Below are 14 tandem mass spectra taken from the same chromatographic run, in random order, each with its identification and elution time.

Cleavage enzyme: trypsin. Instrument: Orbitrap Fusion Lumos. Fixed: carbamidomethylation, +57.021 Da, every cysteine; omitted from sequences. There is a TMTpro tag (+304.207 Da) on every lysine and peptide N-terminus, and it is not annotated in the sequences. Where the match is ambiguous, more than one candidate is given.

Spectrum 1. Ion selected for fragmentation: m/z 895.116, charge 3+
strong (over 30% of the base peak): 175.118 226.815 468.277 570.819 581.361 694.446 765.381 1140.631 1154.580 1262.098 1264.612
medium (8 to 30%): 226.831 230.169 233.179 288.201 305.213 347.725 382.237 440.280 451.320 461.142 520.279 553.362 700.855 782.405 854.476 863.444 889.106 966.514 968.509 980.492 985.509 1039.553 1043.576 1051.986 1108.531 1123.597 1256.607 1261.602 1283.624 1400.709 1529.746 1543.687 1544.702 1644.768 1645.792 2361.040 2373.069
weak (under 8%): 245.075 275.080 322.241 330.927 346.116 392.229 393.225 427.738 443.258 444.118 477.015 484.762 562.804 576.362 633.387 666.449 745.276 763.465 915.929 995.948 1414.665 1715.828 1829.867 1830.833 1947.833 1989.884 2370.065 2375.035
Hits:
  YLLCNADEMEPGTYKDR [very high]
Assignments: y1 175.118, y4^2+ 443.258, y6 1043.576, y7 1140.631, y7^2+ 570.819, y9 1400.709, y9^2+ 700.855, y10 1529.746, y10^2+ 765.381, y11 1644.768, y12 1715.828, y13 1829.867, y14 1989.884, y15^2+ 1051.986, y16^2+ 1108.531, b1 468.277, b2 581.361, b3 694.446, b4 854.476, b5 968.509, b6 1039.553, b7 1154.580, b8 1283.624, b9 1414.665, b10 1543.687, y7-NH3 1123.597, a1 440.280, a2 553.362, a3 666.449, precursor-H2O^3+ 889.106, int DE 245.075, int CN 275.080, int CNA 346.116, int CNAD 461.142, int PGTYKD 966.514, tag ion 305.213, b10 isotope 1544.702
RT: 67.7 min

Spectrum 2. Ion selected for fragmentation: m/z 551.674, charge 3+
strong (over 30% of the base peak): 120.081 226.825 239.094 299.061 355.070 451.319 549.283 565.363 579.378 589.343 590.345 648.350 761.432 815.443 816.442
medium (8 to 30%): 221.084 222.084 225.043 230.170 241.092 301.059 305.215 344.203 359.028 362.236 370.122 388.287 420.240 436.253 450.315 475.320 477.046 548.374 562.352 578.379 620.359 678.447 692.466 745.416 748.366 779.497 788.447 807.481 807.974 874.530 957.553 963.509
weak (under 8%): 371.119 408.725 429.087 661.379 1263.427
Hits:
  DEVILTLNK [very high]
Assignments: y1 451.319, y2 565.363, y3 678.447, y4 779.497, b1 420.240, b2 549.283, b3 648.350, b4 761.432, b6-H2O 957.553, a3 620.359, tag ion 305.215
Looks chimeric with: GLDPEFLQK, charge 3, m/z 552.33; its peaks: b2 475.320, y2 579.378, b3 590.345, y3 692.466, b5 816.442, b6 963.509
RT: 74.0 min

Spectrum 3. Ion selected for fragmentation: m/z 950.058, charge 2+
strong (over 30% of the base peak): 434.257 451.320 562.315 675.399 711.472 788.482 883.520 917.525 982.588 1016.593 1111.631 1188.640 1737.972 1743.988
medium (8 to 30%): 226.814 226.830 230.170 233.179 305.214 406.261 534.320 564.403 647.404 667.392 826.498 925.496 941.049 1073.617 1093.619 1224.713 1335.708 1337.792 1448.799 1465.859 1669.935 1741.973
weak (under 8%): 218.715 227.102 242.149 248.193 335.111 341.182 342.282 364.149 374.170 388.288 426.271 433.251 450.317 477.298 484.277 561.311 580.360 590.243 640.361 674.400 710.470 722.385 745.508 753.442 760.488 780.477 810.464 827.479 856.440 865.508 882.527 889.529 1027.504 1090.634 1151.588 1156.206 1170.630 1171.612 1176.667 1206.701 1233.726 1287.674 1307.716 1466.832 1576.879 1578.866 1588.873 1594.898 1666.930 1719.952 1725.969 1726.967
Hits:
  EQLLEVGDFLK [very high]
Assignments: y1 451.320, y2 564.403, y3 711.472, y4 826.498, y5 883.520, y6 982.588, y7 1111.631, y8 1224.713, y9 1337.792, y10 1465.859, b1 434.257, b2 562.315, b3 675.399, b4 788.482, b5 917.525, b6 1016.593, b7 1073.617, b8 1188.640, b9 1335.708, b10 1448.799, y5-H2O 865.508, y7-H2O 1093.619, y8-H2O 1206.701, b8-H2O 1170.630, b8-NH3 1171.612, a1 406.261, a2 534.320, a3 647.404, a4 760.488, a5 889.529, a9 1307.716, precursor-H2O^2+ 941.049, int QL 242.149, int QLLE 484.277, tag ion 305.214
RT: 87.5 min

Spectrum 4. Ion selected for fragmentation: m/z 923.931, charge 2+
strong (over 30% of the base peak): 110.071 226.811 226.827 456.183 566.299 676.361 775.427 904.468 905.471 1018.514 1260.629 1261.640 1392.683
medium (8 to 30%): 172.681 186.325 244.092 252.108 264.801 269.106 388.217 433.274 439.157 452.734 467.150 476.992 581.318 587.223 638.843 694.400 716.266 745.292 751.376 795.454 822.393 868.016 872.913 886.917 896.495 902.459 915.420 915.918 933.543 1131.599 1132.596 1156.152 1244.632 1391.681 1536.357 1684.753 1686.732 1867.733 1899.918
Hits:
  QNEVENLEMHNEG [very high]
Assignments: y4 456.183, y5 587.223, y6 716.266, b1 433.274, b3 676.361, b4 775.427, b5 904.468, b6 1018.514, b7 1131.599, b8 1260.629, b9 1391.681, y4-NH3 439.157, precursor-NH3^2+ 915.420, imm(H) 110.071, b5 isotope 905.471, precursor-NH3^2+ isotope 915.918
RT: 49.9 min

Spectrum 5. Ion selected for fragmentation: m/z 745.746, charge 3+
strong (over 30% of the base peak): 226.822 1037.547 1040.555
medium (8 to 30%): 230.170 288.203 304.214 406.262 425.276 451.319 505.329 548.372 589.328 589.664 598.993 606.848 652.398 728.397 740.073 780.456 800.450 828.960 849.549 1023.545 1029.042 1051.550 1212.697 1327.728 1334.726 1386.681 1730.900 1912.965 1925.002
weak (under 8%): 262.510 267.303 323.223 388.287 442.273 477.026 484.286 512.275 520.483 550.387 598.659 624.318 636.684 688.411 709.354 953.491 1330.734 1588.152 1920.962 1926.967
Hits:
  TVFQQDFTDIEKR [very high]
Assignments: y2^2+ 304.214, y4 849.549, y4^2+ 425.276, y7 1212.697, y7^2+ 606.848, y8 1327.728, y9^2+ 728.397, y11 1730.900, b1 406.262, b2 505.329, b3 652.398, b4 780.456, b6 1023.545, b9 1386.681, precursor-NH3^3+ 740.073
RT: 71.0 min

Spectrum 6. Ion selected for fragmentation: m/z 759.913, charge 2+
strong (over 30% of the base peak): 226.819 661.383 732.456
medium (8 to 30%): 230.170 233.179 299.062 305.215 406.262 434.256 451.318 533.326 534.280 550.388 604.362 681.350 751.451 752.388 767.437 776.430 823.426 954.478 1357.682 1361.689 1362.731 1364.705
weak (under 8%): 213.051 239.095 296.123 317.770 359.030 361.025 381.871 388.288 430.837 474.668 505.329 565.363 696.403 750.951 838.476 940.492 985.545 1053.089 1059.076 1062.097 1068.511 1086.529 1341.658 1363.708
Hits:
  NDFAAMNK [very high]
Assignments: y1 451.318, y2 565.363, y3 696.403, y4 767.437, y5 838.476, y6 985.545, b2 534.280, b3 681.350, b4 752.388, b5 823.426, b6 954.478, b7 1068.511, tag ion 305.215
RT: 55.5 min

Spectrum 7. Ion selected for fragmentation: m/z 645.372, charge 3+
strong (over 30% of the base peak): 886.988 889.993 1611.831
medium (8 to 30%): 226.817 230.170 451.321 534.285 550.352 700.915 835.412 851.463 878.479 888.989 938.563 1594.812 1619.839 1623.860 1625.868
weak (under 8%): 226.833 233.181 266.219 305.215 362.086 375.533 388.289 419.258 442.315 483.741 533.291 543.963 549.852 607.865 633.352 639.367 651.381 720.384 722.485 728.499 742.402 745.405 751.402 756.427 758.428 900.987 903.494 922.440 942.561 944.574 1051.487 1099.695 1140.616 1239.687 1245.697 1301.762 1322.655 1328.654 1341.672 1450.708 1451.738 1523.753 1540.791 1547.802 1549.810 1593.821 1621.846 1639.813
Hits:
  NDVSDSEKK [very high]
Assignments: y1 451.321, y2^2+ 442.315, y4 1099.695, y4^2+ 550.352, y5^2+ 607.865, y6 1301.762, y6^2+ 651.381, y7^2+ 700.915, y8^2+ 758.428, b1 419.258, b2 534.285, b3 633.352, b4 720.384, b5 835.412, b6 922.440, b7 1051.487, b8^2+ 742.402, precursor-H2O^3+ 639.367, tag ion 305.215
RT: 37.9 min

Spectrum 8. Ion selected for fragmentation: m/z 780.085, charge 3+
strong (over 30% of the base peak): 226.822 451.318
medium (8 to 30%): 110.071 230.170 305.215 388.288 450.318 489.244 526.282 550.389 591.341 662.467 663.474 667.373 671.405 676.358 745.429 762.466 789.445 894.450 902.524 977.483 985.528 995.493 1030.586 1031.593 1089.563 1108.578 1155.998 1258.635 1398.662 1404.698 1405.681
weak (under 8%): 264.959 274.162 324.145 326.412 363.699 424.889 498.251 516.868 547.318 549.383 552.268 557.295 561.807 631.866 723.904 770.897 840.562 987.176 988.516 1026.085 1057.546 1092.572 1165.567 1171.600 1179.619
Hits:
  QNELLQHWGEQGYK [very high]
Assignments: y1 451.318, y3 671.405, y6 985.528, y7 1171.600, b2 547.318, b3 676.358, b4 789.445, b5 902.524, b6 1030.586, imm(H) 110.071, tag ion 305.215, b6 isotope 1031.593
RT: 65.4 min

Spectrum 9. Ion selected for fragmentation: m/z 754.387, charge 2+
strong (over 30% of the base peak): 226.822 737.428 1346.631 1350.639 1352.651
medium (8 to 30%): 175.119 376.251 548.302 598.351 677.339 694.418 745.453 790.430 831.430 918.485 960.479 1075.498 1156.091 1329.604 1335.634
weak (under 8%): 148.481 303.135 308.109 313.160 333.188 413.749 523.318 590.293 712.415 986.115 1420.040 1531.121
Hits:
  QDELQQEASR [very high]
Assignments: y1 175.119, y3 333.188, y5 590.293, y7 831.430, y8 960.479, y9 1075.498, b2 548.302, b3 677.339, b4 790.430, b5 918.485
RT: 35.6 min

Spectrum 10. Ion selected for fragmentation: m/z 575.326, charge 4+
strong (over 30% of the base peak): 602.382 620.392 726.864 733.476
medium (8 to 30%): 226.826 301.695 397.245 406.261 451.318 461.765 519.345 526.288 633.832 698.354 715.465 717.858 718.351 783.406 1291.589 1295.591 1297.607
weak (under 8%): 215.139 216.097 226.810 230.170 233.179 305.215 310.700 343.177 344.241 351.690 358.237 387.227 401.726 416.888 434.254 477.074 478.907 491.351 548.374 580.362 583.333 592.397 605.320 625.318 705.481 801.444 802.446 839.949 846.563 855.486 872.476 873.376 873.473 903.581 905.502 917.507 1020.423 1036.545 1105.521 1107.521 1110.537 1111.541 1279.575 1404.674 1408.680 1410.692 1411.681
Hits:
  TLTLLGENTEEGREK [very high]
Assignments: y1 451.318, y2 580.362, y4^2+ 397.245, y5^2+ 461.765, y6^2+ 526.288, y8^2+ 633.832, y9^2+ 698.354, y10^2+ 726.864, y11^2+ 783.406, y12^2+ 839.949, b1 406.261, b2 519.345, b3 620.392, b4 733.476, b5 846.563, b6 903.581, y5-NH3 905.502, y8-NH3^2+ 625.318, y10-H2O^2+ 717.858, y10-NH3^2+ 718.351, b3-H2O 602.382, b4-H2O 715.465, a2 491.351, a3 592.397, a4 705.481, int LT 215.139, int NT 216.097, tag ion 305.215
RT: 64.6 min

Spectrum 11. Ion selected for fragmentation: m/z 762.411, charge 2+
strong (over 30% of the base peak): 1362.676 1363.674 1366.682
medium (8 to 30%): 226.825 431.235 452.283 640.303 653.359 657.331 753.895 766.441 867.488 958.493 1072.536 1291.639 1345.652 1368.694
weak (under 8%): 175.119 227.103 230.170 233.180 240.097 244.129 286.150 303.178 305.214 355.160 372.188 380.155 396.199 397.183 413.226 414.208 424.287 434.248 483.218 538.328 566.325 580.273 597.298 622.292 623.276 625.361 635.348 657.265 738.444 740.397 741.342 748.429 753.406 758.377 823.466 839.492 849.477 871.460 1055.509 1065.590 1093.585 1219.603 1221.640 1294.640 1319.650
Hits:
  FNSLTPEQQR [very high]
Assignments: y1 175.119, y2 303.178, y3 431.235, y5 657.331, y6 758.377, y7 871.460, y8 958.493, y9 1072.536, b1 452.283, b2 566.325, b3 653.359, b4 766.441, b5 867.488, b7 1093.585, b8 1221.640, y2-NH3 286.150, y3-H2O 413.226, y3-NH3 414.208, y5-NH3 640.303, y9-NH3 1055.509, b3-H2O 635.348, b4-H2O 748.429, b5-H2O 849.477, a1 424.287, a2 538.328, a3 625.361, a4 738.444, a5 839.492, a7 1065.590, precursor-H2O^2+ 753.406, precursor-NH3^2+ 753.895, int PEQ 355.160, int PEQQ 483.218, tag ion 305.214
RT: 53.4 min

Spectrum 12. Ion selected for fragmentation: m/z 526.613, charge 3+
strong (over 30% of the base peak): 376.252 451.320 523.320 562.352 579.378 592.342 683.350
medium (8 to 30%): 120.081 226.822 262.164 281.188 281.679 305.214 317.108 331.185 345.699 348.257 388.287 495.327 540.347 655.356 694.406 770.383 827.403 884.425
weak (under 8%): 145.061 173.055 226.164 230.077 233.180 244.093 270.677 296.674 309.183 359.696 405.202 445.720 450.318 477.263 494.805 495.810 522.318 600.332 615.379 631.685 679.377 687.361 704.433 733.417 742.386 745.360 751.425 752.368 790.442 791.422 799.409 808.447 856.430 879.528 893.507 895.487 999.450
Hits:
  AFCSGGDQK [very high]
Assignments: y1 451.320, y1^2+ 226.164, y2 579.378, y3 694.406, y4 751.425, y5 808.447, y6 895.487, b1 376.252, b2 523.320, b3 683.350, b4 770.383, b5 827.403, b6 884.425, b7 999.450, y2-NH3 562.352, y2-NH3^2+ 281.679, y4-H2O 733.417, y5-H2O 790.442, y5-NH3 791.422, b4-H2O 752.368, a1 348.257, a2 495.327, a3 655.356, a4 742.386, a5 799.409, a6 856.430, int SG 145.061, int GD 173.055, int GGD 230.077, int DQ 244.093, int SGGD 317.108, imm(F) 120.081, tag ion 305.214
RT: 45.2 min

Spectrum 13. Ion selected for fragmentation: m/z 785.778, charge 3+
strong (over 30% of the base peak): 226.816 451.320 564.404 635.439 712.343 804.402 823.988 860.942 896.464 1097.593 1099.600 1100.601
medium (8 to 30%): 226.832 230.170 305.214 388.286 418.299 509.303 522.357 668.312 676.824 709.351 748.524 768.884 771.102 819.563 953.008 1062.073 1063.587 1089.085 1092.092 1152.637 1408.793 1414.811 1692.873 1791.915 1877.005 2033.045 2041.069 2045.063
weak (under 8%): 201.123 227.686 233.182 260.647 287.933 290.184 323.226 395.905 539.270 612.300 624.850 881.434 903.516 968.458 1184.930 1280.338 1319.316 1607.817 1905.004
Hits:
  TMGDATRGEEAIALALK [very high]
Assignments: y1 451.320, y2 564.404, y3 635.439, y4 748.524, y5 819.563, y13^2+ 823.988, b4 709.351, b6 881.434, b9^2+ 612.300, b10^2+ 676.824, b11^2+ 712.343, b12^2+ 768.884, b13^2+ 804.402, b14^2+ 860.942, b15 1791.915, b15^2+ 896.464, b16 1905.004, b16^2+ 953.008, b8-NH3^2+ 539.270, b10-NH3^2+ 668.312, a2 509.303, a16 1877.005, tag ion 305.214
RT: 77.1 min

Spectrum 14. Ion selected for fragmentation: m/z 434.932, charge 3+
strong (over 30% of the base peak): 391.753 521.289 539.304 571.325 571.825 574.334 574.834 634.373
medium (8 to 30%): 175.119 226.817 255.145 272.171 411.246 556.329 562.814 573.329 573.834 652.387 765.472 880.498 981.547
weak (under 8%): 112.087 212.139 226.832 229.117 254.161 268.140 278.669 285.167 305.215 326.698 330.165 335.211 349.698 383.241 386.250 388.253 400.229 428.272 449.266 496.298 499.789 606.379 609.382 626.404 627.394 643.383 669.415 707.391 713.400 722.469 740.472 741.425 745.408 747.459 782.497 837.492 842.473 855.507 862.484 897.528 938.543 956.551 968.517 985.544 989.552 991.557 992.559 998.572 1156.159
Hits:
  TDLIQRPR [very high]
Assignments: y1 175.119, y2 272.171, y3 428.272, y4 556.329, y4^2+ 278.669, y5 669.415, y5^2+ 335.211, y6 782.497, y6^2+ 391.753, y7 897.528, y7^2+ 449.266, b2 521.289, b3 634.373, b4 747.459, y2-H2O 254.161, y2-NH3 255.145, y3-NH3 411.246, y4-NH3 539.304, y5-NH3 652.387, y5-NH3^2+ 326.698, y6-NH3 765.472, y6-NH3^2+ 383.241, y7-NH3 880.498, a3 606.379, int DL 229.117, int QR 285.167, imm(R-NH3) 112.087, tag ion 305.215
RT: 42.6 min